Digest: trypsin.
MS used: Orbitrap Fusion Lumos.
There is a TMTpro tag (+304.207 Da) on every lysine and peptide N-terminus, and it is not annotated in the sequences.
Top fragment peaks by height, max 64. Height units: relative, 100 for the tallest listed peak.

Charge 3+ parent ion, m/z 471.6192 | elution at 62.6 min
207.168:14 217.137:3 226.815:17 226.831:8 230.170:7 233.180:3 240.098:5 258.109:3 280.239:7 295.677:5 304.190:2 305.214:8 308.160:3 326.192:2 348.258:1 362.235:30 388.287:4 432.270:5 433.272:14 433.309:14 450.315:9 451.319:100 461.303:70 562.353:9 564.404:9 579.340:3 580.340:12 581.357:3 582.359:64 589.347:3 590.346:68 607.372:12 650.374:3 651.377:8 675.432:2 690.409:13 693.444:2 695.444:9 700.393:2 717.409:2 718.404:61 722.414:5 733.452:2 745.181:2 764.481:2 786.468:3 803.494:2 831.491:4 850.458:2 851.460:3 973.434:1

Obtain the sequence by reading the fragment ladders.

The precursor has m/z 471.6192 and charge 3+, which gives a neutral mass of 1411.836 Da.

Here is the y series, read from the C-terminus and starting from water plus a proton (19.018):
y1 451.319: +432.301 = K(+304.21)
y2 582.359: +131.040 = M
y3 695.444: +113.085 = L/I
Delta mass, final y ion to intact peptide (MH+): 717.40 = a gap, not read here

b fragments, read from the N-terminus, starting with one proton (1.007):
b1 362.235: +361.228 = G with the terminal +304.21
b2 461.303: +99.068 = V
b3 590.346: +129.043 = E
b4 718.404: +128.058 = Q
b5 831.491: +113.087 = L/I
The gap from the last b ion to the whole peptide (MH+, less water) is 563.34, which corresponds to a gap that fits K(+304.21) + M (order open)

The peptide assignment is GVEQLMK, for which the calculated mass is 1411.835 Da. The ladders do not distinguish L from I.

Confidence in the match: 0.99
Annotated peaks: EQ-18 internal = 240.098; EQ internal = 258.109; intact tag = 305.214; b1 = 362.235; a2 = 433.309; y1 = 451.319; b2 = 461.303; a3 = 562.353; y2 = 582.359; b3 = 590.346; a4 = 690.409; y3 = 695.444; b4-18 = 700.393; b4 = 718.404; a5 = 803.494; b5 = 831.491